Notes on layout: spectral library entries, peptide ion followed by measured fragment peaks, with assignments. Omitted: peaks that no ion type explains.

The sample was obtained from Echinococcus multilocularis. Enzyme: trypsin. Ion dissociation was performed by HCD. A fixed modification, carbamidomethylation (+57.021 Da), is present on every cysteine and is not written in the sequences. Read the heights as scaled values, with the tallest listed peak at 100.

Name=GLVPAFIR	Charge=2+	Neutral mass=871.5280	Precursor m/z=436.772
# m/z | INTENSITY | Annotation
70.07 | 52 | immonium P
72.08 | 100 | immonium V
86.10 | 19 | immonium L/I
112.09 | 2 | immonium R-NH3
120.08 | 45 | immonium F
141.10 | 15 | internal PA-CO
143.12 | 52 | a2
158.09 | 6 | y1-NH3
169.10 | 18 | internal PA
171.11 | 52 | b2
175.12 | 22 | y1
233.17 | 3 | internal FI-CO
261.16 | 3 | internal FI
270.18 | 4 | b3
271.18 | 5 | y2-NH3
288.20 | 4 | y2
302.18 | 41 | y5²⁺
316.17 | 16 | internal PAF
418.24 | 5 | y3-NH3
429.25 | 4 | internal PAFI
489.28 | 2 | y4-NH3
506.31 | 27 | y4
586.33 | 7 | y5-NH3
603.36 | 82 | y5
702.43 | 4 | y6
END
Reliability: 0.98

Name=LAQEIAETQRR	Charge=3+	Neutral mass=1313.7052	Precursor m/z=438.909
# m/z | INTENSITY | Annotation
101.07 | 27 | immonium Q
102.06 | 16 | immonium E
112.09 | 12 | immonium R-NH3
157.13 | 77 | a2
175.12 | 100 | y1
183.08 | 9 | internal AE-H2O
185.13 | 28 | b2
200.10 | 14 | internal AQ
201.09 | 7 | internal AE
212.10 | 18 | internal TQ-H2O
230.11 | 7 | internal TQ
240.10 | 32 | internal QE-H2O
258.11 | 11 | internal QE
280.67 | 12 | y4²⁺
329.15 | 11 | internal AQE
380.71 | 32 | y6²⁺
437.25 | 40 | y7²⁺
492.77 | 9 | y8-H2O²⁺
501.77 | 36 | y8²⁺
543.30 | 14 | y4-NH3
556.79 | 23 | y9-H2O²⁺
557.29 | 60 | y9-NH3²⁺
565.80 | 69 | y9²⁺
601.32 | 98 | y10²⁺
672.34 | 14 | y5-NH3
743.37 | 21 | y6-NH3
760.41 | 6 | y6
END
Reliability: 0.99

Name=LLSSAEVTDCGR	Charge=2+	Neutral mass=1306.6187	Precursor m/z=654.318
# m/z | INTENSITY | Annotation
102.06 | 3 | immonium E
112.09 | 2 | immonium R-NH3
131.08 | 2 | internal SA-CO
133.04 | 3 | immonium C(cam)
147.08 | 3 | internal SS-CO
157.06 | 5 | internal SS-H2O
158.09 | 3 | y1-NH3
159.08 | 4 | internal SA
173.13 | 5 | internal LS-CO
175.07 | 3 | internal SS
175.12 | 9 | y1
183.11 | 3 | internal LS-H2O
199.18 | 100 | a2
201.09 | 8 | internal AE
201.12 | 9 | internal LS
227.18 | 40 | b2
228.10 | 13 | internal SSA-H2O
229.12 | 3 | internal EV
232.14 | 4 | y2
246.11 | 5 | internal SSA
288.12 | 4 | internal SAE
296.20 | 5 | b3-H2O
300.16 | 2 | internal AEV
314.21 | 7 | b3
359.19 | 4 | internal LSSA
375.15 | 12 | y3-NH3
392.17 | 51 | y3
490.17 | 3 | y4-NH3
507.20 | 14 | y4
591.22 | 3 | y5-NH3
608.25 | 42 | y5
707.31 | 44 | y6
818.34 | 8 | y7-H2O
836.36 | 44 | y7
907.39 | 28 | y8
994.43 | 30 | y9
1063.45 | 7 | y10-H2O
1064.43 | 3 | y10-NH3
1081.46 | 97 | y10
1194.54 | 4 | y11
END
Reliability: 0.99